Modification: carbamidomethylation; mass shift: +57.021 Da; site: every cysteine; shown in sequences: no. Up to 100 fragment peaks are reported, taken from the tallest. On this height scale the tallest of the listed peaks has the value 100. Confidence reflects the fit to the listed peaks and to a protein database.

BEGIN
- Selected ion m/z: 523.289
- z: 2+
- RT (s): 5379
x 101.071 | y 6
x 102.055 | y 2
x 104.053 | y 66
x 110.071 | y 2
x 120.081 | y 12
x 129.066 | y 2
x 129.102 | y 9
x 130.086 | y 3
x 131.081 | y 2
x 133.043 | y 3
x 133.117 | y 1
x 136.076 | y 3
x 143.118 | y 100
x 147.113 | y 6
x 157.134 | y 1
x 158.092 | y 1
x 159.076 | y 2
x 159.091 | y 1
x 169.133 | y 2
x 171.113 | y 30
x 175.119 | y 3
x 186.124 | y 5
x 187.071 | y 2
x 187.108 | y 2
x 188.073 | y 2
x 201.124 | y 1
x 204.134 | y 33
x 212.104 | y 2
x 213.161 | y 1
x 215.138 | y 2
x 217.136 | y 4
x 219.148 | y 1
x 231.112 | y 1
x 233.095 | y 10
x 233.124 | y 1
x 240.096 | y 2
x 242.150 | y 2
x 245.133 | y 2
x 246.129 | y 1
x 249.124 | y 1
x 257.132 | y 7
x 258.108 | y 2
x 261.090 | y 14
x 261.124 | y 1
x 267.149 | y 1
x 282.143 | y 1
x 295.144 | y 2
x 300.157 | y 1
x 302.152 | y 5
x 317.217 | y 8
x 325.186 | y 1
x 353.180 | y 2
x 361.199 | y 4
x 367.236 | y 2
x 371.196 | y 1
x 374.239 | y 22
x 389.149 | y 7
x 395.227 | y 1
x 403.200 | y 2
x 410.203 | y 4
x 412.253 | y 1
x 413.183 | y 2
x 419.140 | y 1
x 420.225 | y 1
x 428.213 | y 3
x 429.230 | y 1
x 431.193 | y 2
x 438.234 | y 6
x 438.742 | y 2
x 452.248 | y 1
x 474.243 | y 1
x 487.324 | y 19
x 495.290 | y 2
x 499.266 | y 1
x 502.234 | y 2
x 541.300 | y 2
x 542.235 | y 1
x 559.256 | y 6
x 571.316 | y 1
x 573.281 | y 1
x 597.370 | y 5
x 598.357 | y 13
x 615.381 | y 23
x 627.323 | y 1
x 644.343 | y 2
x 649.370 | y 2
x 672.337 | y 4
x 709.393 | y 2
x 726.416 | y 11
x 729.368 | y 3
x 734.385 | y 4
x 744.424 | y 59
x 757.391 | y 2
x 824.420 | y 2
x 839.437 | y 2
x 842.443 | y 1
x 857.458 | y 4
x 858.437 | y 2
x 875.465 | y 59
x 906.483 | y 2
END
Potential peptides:
#1 GLMEQLGIGK: firm
Formula: C45H80N12O14S
Calculated monoisotopic mass: 1044.5638 Da
Matched intensity: 82%
Cleavages seen: 8 of 9
Precursor neutral mass: 1044.563 Da
Stretches of unproven order: G1-L2
Peaks accounted for: 143.118: a2; 104.053: immonium M; 744.424: y7; 875.465: y8; 204.134: y2; 171.113: b2; 615.381: y6; 374.239: y4; 487.324: y5; 261.090: int(ME); 598.357: y6-NH3; 726.416: y7-H2O; 233.095: int(ME-CO); 129.102: y1-H2O; 317.217: y3; 389.149: int(MEQ); 559.256: b5; 101.071: immonium Q; 438.234: y8²⁺; 147.113: y1; 302.152: b3; 186.124: y2-H2O; 217.136: int(LM-CO); 672.337: b6; 857.458: y8-H2O; 428.213: int(EQLG); 130.086: y1-NH3; 502.234: int(LMEQ); 858.437: y8-NH3; 431.193: b4; 102.055: immonium E; 240.096: int(EQ-H2O); 403.200: a4; 258.108: int(EQ); 187.108: y2-NH3; 644.343: a6; 413.183: b4-H2O; 242.150: int(QL); 245.133: int(LM); 429.230: y8-H2O²⁺; 412.253: int(QLGI); 842.443: b8

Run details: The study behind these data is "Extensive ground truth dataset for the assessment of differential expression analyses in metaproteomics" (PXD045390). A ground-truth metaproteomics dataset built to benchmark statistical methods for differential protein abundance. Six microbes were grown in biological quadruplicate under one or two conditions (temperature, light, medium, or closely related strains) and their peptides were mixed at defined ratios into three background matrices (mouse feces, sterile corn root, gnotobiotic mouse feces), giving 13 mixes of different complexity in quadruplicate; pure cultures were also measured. The peptides come from proteins digested with trypsin. The instrument was Orbitrap Exploris 480, and the fragmentation method was HCD.